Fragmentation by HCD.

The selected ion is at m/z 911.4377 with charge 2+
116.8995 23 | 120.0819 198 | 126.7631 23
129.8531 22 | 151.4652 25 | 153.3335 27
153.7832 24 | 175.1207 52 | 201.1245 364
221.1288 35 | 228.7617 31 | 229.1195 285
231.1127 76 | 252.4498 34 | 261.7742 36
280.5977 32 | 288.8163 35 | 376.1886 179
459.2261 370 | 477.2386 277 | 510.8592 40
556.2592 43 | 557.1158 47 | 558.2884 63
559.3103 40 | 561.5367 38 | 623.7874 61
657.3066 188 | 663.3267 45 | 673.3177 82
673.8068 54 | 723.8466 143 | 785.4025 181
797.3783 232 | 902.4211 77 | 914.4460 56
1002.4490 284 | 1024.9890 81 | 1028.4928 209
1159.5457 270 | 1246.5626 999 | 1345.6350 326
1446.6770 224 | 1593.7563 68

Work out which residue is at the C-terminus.
It is tyrosine (Y).

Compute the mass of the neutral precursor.
1820.861 Da, where the mass equals 2 times (m/z − 1.00728).

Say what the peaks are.
1246.5626 [y10] | 459.2261 [b4-H2O] | 201.1245 [a2] | 1345.6350 [y11] | 229.1195 [b2] | 477.2386 [b4] | 1159.5457 [y9] | 797.3783 [y13^2] | 1446.6770 [y12] | 1028.4928 [y8] | 120.0819 [imm. F] | 657.3066 [b11^2] | 376.1886 [b3] | 723.8466 [y12^2] | 673.3177 [y11^2] | 902.4211 [precursor-H2O^2] | 1593.7563 [y13] | 558.2884 [b5-H2O] | 623.7874 [y10^2] | 663.3267 [b6]

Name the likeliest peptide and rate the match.
DIFTVSMN[Deamidated]EKFDLVY
Conf.: 99%

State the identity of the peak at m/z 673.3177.
m/z 673.3177 corresponds to y11^2, i.e. the last 11 residues (VSMNEKFDLVY), charge 2+.

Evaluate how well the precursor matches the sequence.
Error in ppm: +3.6 (calculated m/z 911.4344).